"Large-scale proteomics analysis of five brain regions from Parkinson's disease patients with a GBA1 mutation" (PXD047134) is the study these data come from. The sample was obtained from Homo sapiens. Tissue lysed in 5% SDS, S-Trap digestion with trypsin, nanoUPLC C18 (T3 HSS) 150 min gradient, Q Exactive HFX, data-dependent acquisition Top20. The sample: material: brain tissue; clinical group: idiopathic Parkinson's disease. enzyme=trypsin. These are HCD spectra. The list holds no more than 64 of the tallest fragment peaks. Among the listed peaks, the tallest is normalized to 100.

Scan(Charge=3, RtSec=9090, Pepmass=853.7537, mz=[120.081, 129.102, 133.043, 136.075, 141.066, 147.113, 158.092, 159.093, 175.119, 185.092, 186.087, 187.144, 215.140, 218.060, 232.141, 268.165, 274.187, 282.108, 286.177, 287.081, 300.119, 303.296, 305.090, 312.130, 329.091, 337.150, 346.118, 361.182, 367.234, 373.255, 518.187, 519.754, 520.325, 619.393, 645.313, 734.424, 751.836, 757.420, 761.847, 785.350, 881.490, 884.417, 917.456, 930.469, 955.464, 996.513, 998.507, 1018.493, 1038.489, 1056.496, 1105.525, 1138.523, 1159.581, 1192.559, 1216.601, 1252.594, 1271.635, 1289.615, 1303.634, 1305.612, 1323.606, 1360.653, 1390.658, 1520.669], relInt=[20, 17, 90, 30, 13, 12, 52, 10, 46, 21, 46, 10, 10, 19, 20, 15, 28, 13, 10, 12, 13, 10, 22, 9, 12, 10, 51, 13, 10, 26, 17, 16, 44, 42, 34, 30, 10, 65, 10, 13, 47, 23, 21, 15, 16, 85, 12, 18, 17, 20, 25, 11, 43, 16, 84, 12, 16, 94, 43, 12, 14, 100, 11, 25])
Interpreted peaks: 175.119 is y1 +R, 232.141 is y2 +G, 361.182 is y3 +E, 757.420 is y7, 917.456 is y8 +C(+57.02), 1018.493 is y9 +T, 1105.525 is y10 +S, 1192.559 is y11 +S, 1289.615 is y12 +P, 645.313 is y12++, 1390.658 is y13 +T, 300.119 is b3 +DPS, 518.187 is b5 +MS, 785.350 is b8 +PLG, 884.417 is b9 +V, 955.464 is b10 +A, 1056.496 is b11 +T, 158.092 is y1-NH3, 282.108 is b3-H2O, 1038.489 is b11-H2O, 185.092 is a2, 268.165 is int PLG, 286.177 is int ATL, 367.234 is int PLGV, 133.043 is imm. C(cam)
Plausible peptides:
1) DPSMSPLGVATLTPSSTC(+57.02)PSLVEGR - 99%
Formula: C107H179N29O39S2 | Error: +1.4 ppm | From protein: Kinesin-like protein KIF1A (KIF1A, Q12756) | Residues: 1491-1515 | Taxon: Homo sapiens | Neutral mass: 2558.239 Da
Apparently also in the isolation window: NAC(+57.02)GSGYDFDVFVVR, charge 2, m/z 853.39; its peaks: 186.087 is b2, 274.187 is y2, 346.118 is b3, 373.255 is y3, 520.325 is y4, 619.393 is y5, 734.424 is y6, 881.490 is y7, 996.513 is y8, 1159.581 is y9, 1216.601 is y10, 1303.634 is y11, 1360.653 is y12